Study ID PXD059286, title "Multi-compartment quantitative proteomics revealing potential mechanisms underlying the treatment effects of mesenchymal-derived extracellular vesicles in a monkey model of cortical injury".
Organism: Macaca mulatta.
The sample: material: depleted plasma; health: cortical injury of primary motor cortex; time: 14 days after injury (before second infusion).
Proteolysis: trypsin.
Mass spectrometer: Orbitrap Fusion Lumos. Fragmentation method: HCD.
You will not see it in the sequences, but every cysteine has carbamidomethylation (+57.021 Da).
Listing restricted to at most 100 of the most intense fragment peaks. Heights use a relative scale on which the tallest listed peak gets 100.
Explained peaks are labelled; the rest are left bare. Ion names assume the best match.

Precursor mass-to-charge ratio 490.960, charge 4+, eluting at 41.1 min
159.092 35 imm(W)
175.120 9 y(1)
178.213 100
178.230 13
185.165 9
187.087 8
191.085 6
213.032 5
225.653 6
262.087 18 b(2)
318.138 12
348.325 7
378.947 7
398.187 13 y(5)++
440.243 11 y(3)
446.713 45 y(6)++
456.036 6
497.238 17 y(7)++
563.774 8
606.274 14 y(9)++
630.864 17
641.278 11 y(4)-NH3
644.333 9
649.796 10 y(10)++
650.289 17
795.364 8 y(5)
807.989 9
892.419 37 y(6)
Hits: {"TCQSWSSMTPHW[+31.9898]HQR": "high"}
Mods: dioxidation on W12; Elemental formula: C82H117N27O26S2; Calculated mass: 1959.8104 Da; Explained intensity: 49%; Cleavages seen: 8 of 14